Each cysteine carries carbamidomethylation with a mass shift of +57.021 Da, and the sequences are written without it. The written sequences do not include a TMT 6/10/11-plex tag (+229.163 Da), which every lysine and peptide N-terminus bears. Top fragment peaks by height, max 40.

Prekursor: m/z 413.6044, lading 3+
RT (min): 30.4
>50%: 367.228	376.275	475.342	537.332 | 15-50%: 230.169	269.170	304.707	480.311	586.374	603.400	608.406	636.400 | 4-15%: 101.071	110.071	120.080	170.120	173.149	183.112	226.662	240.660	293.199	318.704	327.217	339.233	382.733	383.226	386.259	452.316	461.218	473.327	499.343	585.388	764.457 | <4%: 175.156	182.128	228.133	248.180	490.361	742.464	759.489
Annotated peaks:
  101.07 imm. Q
  110.07 imm. H
  228.13 internal-VQ
  230.17 intact tag
  240.66 b(2)++
  269.17 b(3)++
  318.70 b(4)++
  339.23 a(1)+
  367.23 b(1)+
  376.28 y(1)+
  382.73 b(5)++
  452.32 a(2)+
  475.34 y(2)+
  480.31 b(2)+
  537.33 b(3)+
  585.39 y(3)-H2O+
  586.37 y(3)-NH3+
  603.40 y(3)+
  608.41 a(4)+
  636.40 b(4)+
  742.46 y(5)-NH3+
  759.49 y(5)+
  764.46 b(5)+
Rank 1: HLGVQVK
How sure: 99%
Modifications: only the fixed ones | Chemical formula: C51[13C]8H101N13[15N]2O13 | Error: +0.1 ppm | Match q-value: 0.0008 | Species: Felis catus | Cleavage: one end was not made by the enzyme | Order not fixed by the main ion series: none

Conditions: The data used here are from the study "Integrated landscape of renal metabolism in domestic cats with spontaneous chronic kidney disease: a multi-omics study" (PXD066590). The sample was prepared from Felis catus. The sample: material: kidney cortex. The protein sample was treated with trypsin for digestion. Analysis was carried out on Orbitrap Fusion Lumos.